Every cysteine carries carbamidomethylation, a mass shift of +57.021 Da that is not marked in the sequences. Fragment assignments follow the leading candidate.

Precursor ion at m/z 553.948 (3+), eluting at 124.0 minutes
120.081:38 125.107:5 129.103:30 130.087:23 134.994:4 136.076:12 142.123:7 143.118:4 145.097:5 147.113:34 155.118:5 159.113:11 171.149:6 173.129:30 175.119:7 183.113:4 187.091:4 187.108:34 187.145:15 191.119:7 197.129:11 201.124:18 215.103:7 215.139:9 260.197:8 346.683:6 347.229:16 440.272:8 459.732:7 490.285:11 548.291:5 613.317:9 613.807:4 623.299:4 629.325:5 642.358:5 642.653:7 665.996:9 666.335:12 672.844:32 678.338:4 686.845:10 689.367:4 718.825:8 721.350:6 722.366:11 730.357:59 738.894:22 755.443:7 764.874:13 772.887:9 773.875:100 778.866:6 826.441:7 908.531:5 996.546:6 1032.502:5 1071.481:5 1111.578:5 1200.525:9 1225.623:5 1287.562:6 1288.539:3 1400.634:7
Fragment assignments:
y1 +K: 147.113
y2 +L: 260.197
y3 +S: 347.229
y8++: 490.285
y10++ +YD: 629.325
y11++ +S: 672.844
y12++ +D: 730.357
y13++ +S: 773.875
b2 +LS: 201.124
b9: 1071.481
b12 +LES: 1400.634
y1-H2O: 129.103
y1-NH3: 130.087
y12-H2O++: 721.350
y13-H2O++: 764.874
b2-H2O: 183.113
a2: 173.129
imm(F): 120.081
imm(Y): 136.076
Leading candidate: LSDSYDRSFLESLK
Chance of being right: 0.99
Chemical formula: C73H114N18O26 | Theoretical neutral mass: 1658.8152 Da | Share of listed intensity explained: 57% | Backbone bonds with an ion: 9 of 13 | Measured neutral mass: 1658.822 Da

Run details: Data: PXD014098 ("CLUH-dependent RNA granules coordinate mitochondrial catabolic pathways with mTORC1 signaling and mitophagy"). Sampled organism(s): Mus musculus. Sample details: material: primary hepatocytes; genotype: liver-specific Cluh knockout. Digested with trypsin. Instrument = Q Exactive; fragmentation = HCD.